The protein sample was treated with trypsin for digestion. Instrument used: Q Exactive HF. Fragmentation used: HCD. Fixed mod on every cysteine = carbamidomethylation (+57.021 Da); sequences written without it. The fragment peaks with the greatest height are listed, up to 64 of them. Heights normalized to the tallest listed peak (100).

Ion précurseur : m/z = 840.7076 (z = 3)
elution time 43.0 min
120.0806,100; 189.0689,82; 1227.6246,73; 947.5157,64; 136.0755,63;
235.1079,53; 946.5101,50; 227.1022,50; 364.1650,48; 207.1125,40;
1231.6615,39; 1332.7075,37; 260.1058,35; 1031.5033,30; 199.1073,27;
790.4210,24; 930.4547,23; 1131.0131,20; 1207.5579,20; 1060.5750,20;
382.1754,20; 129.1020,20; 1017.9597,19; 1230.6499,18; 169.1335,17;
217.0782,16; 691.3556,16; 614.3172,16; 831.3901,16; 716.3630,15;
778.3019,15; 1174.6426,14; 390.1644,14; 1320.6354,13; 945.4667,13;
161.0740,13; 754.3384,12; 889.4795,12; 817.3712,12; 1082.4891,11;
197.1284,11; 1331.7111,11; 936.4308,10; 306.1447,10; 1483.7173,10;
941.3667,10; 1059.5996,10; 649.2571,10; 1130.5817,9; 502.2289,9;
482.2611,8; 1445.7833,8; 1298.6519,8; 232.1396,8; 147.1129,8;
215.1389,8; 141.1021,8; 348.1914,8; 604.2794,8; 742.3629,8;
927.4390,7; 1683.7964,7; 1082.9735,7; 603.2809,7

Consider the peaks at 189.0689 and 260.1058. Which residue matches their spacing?
Peak-to-peak difference 71.0369; matches alanine (A), residue mass 71.0371.

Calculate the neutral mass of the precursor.
2519.101 Da = 3 × (m/z − 1.00728).

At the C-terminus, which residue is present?
Serine, i.e. S.

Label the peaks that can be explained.
817.37 (y8); 945.47 (y9); 1207.56 (y11); 604.28 (y11++); 1320.64 (y12); 1483.72 (y13); 742.36 (y13++); 1683.80 (y15); 936.43 (y17++); 1017.96 (y18++); 1082.49 (y19++); 1131.01 (y20++); 754.34 (y20+++); 189.07 (b2); 260.11 (b3); 649.26 (b6); 217.08 (y2-H2O); 927.44 (y9-H2O); 161.07 (a2); 390.16 (internal-PEY); 120.08 (Imm-F); 136.08 (Imm-Y)

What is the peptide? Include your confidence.
MGAPEYGMAEYLFDKHTLGSSES, probability 0.99